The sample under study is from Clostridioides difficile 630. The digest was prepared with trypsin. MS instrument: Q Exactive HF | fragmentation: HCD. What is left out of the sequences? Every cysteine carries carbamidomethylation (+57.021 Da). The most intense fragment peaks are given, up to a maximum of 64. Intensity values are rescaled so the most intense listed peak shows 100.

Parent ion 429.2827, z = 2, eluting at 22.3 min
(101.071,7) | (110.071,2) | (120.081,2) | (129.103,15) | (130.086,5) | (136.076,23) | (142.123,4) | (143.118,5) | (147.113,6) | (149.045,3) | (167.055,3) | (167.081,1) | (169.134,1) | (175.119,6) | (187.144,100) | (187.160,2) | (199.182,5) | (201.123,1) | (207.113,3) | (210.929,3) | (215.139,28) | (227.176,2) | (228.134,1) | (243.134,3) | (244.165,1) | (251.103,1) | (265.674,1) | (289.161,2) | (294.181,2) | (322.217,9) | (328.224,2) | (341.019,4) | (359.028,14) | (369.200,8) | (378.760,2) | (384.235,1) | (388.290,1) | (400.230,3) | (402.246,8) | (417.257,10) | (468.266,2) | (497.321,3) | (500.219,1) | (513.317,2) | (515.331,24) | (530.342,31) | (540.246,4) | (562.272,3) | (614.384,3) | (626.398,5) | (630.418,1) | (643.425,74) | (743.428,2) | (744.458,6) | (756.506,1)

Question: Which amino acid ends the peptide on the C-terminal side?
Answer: Lysine, symbol K.

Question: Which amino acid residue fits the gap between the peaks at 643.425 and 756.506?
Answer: The two peaks differ by 113.081; this matches leucine or isoleucine (L/I), residue mass 113.084.

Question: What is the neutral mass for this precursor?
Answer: Taking the proton mass 1.00728 off the m/z and then multiplying by 2 gives 856.551 Da.

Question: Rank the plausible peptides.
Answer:
- TIILNRK - confident

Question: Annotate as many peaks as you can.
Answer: 147.113: y1 +K; 417.257: y3 +NR; 530.342: y4 +L; 265.674: y4^2; 643.425: y5 +I; 322.217: y5^2; 756.506: y6 +I; 378.760: y6^2; 215.139: b2 +TI; 328.224: b3 +I; 129.103: y1-18; 130.086: y1-17; 400.230: y3-17; 513.317: y4-17; 626.398: y5-17; 187.144: a2; 199.182: int II-28; 227.176: int II; 228.134: int LN; 384.235: int LNR; 497.321: int ILNR

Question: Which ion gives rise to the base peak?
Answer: m/z 187.144 is labelled a2, which refers to the first 2 residues (TI), charge 1+, minus CO.

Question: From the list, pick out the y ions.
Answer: y1, y3, y4, y5 and y6.

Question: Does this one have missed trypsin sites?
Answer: Number missed: 1, directly after R6.